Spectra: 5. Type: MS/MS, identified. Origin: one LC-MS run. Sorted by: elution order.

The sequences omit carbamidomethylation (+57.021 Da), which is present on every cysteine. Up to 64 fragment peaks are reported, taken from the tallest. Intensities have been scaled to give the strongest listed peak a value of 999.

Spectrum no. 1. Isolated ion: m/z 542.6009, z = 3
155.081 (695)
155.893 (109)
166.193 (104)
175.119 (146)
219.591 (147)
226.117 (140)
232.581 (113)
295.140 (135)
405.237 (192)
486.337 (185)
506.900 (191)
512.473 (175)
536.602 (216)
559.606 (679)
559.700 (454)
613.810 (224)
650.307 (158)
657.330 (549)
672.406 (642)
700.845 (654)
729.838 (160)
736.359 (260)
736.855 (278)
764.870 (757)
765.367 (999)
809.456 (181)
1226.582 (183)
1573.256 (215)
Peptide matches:
* PGASSGTSGDHGELVVR (confidence 0.99)
Mass error: +0.2 ppm
Share of listed intensity explained: 70%
Protein's organism: Homo sapiens
Observed mass: 1624.781 Da
Peak labels: b2 155.081, y1 175.119, b3 226.117, b4-H2O 295.140, y7^2+ 405.237, y4 486.337, prec-H2O^3+ 536.602, y12^2+ 613.810, y13^2+ 657.330, y6 672.406, y14^2+ 700.845, y15^2+ 736.359, y15^2+ iso1 736.855, y16^2+ 764.870, y16^2+ iso1 765.367, y7 809.456

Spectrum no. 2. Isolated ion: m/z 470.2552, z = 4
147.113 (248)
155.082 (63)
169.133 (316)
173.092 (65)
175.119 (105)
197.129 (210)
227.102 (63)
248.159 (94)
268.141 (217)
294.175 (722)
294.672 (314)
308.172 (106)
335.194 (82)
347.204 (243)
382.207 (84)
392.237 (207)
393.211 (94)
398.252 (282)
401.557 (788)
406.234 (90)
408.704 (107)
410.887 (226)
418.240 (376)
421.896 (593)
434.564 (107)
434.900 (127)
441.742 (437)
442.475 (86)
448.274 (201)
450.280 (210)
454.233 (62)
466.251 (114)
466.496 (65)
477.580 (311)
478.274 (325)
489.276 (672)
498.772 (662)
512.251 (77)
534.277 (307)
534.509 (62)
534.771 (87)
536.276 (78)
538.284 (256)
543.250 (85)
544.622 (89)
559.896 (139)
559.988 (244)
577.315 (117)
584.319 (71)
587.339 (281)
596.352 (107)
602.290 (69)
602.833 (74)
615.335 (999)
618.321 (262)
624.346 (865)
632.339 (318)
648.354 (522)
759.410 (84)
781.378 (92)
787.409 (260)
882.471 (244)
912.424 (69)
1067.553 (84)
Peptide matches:
* (pyro)-QRPLHPVANPHAEISTK (confidence 0.99)
Mass error: +0.5 ppm
Share of listed intensity explained: 52%
Protein's organism: Homo sapiens
Observed mass: 1876.992 Da
Peak labels: y1 147.113, int. PV-CO 169.133, int. PV 197.129, y2 248.159, b2 268.141, b5^2+ 308.172, y3 335.194, int. PVAN 382.207, y7^2+ 393.211, b7^2+ 406.234, b11^3+ 410.887, y12^3+ 421.896, b12^3+ 434.564, b12^3+ iso1 434.900, y8^2+ 441.742, y4 448.274, a4 450.280, b13^3+ 477.580, b4 478.274, b9^2+ 498.772, y10^2+ 534.277, b10-H2O^2+ 538.284, y5 577.315, a5 587.339, b5 615.335, y12^2+ 632.339, y6 648.354, y8 882.471, y10 1067.553

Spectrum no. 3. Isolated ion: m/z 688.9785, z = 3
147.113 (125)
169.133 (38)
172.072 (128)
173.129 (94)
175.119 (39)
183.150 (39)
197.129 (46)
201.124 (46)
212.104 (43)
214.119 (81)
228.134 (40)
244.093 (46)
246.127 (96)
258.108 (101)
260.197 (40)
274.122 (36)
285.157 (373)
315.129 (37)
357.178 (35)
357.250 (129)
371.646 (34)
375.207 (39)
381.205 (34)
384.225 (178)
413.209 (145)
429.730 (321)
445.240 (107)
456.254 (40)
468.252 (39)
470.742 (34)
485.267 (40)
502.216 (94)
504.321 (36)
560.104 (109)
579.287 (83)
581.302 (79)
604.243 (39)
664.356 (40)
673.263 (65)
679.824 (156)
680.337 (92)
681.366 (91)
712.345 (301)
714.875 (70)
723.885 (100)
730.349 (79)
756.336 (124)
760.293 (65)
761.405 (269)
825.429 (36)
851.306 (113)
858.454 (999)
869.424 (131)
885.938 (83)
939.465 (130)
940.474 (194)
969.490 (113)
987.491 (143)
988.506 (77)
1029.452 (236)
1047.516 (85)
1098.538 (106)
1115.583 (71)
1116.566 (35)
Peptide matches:
* VNCETSCVQQ(deam)PPCFPLK (confidence 0.98)
Mass error: +1.1 ppm
Share of listed intensity explained: 42%
Protein's organism: Homo sapiens
Observed mass: 2063.914 Da
Peak labels: y1 147.113, b2 214.119, y2 260.197, int. VQQ(deam) 357.178, y3 357.250, y6^2+ 381.205, y7^2+ 429.730, int. PPCF 502.216, y4 504.321, b5 604.243, y5 664.356, b6-H2O 673.263, int. PPCFPL 712.345, y6 761.405, b7 851.306, y7 858.454, y8 987.491, y9-NH3 1098.538

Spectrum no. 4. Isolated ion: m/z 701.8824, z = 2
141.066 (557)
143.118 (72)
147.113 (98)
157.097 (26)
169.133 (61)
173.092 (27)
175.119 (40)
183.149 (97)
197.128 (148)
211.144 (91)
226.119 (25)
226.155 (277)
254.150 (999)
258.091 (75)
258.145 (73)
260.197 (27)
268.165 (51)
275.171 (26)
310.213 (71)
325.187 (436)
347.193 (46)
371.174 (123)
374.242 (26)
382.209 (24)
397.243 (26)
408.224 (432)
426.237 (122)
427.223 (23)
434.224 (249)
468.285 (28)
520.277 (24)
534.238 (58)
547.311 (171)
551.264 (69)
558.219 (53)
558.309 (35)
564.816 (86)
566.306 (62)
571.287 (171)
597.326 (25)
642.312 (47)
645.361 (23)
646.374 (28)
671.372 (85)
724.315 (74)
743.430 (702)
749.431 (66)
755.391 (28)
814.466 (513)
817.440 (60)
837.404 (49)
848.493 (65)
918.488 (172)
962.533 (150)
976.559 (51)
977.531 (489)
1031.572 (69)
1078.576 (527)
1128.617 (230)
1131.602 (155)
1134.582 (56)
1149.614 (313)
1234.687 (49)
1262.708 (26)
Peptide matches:
* (carb)-PLATYAPVISAEK (confidence 0.99)
Mass error: -0.1 ppm
Share of listed intensity explained: 75%
Observed mass: 1401.750 Da
Peak labels: b1 141.066, y1 147.113, int. PV-CO 169.133, int. AT 173.092, int. PV 197.128, a2 226.155, b2 254.150, y2-H2O 258.145, int. APV 268.165, int. PVI 310.213, b3 325.187, y3 347.193, int. PVIS 397.243, b4-H2O 408.224, b4 426.237, y4 434.224, int. PVISA 468.285, y5 547.311, y11-H2O^2+ 566.306, b5-H2O 571.287, int. PVISAE 597.326, y6 646.374, y7 743.430, y8 814.466, y9 977.531, y10 1078.576, y11-H2O 1131.602, y11 1149.614, y12 1262.708

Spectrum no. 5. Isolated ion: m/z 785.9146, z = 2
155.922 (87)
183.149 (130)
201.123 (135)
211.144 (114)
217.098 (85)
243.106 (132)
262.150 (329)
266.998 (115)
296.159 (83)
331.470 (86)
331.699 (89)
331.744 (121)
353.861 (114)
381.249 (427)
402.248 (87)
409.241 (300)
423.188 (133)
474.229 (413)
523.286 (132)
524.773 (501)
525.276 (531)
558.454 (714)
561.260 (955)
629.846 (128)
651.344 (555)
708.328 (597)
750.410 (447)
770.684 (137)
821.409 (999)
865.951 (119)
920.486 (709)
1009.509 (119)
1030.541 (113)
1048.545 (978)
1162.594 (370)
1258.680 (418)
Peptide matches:
* (pyro)-QALINQVLFSPDSR (confidence 0.99)
Mass error: -0.3 ppm
Share of listed intensity explained: 74%
Protein's organism: Homo sapiens
Observed mass: 1569.815 Da
Peak labels: int. NQ 243.106, y2 262.150, b3 296.159, a4 381.249, b4 409.241, y4 474.229, b5 523.286, y9^2+ 524.773, y9^2+ iso1 525.276, y5 561.260, b6 651.344, y6 708.328, b7 750.410, y7 821.409, y8 920.486, y9 1048.545, y10 1162.594

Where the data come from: The biological source of the sample is Homo sapiens. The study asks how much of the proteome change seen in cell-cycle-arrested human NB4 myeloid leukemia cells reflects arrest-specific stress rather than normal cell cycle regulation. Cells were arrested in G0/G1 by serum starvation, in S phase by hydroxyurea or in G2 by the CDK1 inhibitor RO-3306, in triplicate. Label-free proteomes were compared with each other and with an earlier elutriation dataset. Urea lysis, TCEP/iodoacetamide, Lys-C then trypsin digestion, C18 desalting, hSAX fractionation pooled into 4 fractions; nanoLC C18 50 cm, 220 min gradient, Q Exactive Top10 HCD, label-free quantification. The sample: strain: NB4; material: cells; medium: RPMI-1640; method: label-free nanoLC-MS/MS, Q Exactive, Top10 HCD. Fragmentation | HCD.